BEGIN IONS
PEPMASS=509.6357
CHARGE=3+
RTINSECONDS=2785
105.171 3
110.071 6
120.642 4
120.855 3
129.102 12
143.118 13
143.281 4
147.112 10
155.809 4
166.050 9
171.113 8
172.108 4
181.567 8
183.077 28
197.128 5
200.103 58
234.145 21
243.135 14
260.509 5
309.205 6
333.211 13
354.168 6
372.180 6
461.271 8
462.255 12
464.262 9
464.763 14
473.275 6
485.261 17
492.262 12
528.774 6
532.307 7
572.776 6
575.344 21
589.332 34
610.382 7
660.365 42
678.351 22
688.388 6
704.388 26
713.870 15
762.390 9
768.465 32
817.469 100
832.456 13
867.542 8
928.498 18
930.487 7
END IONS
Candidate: KPTVALSAVAGASQVK
Estimated confidence: 90%
Alternative assignments: n/a
Calculated mass: 1525.8828 Da | Error: +1.6 ppm | Bond coverage: 7 of 15 | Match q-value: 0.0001 | From protein: GATOR2 complex protein WDR59 (WDR59, Q6PJI9)
Explained peaks: 200.103 -> internal AGA, 660.365 -> y7, 589.332 -> y6, 768.465 -> b8, 129.102 -> y1-H2O, 147.112 -> y1, 867.542 -> b9, 461.271 -> y4, 532.307 -> y5, 610.382 -> b6

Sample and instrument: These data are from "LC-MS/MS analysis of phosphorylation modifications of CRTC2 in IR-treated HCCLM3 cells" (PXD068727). Origin (species): Homo sapiens. CRTC2 pull-down with Dynabeads from irradiated cells; reduction, alkylation, overnight trypsin digestion; EASY-nLC 1200 C18 nano-LC, 130 min gradient; Orbitrap Eclipse, data-dependent acquisition, MS1 60,000 and MS2 15,000 resolution. Sample details: strain: HCCLM3; material: cells; treatment: ionizing irradiation; extract: CRTC2 pull-down, tryptic digest. Protease used: trypsin. Instrument used: Orbitrap Eclipse. Fragmentation used: HCD.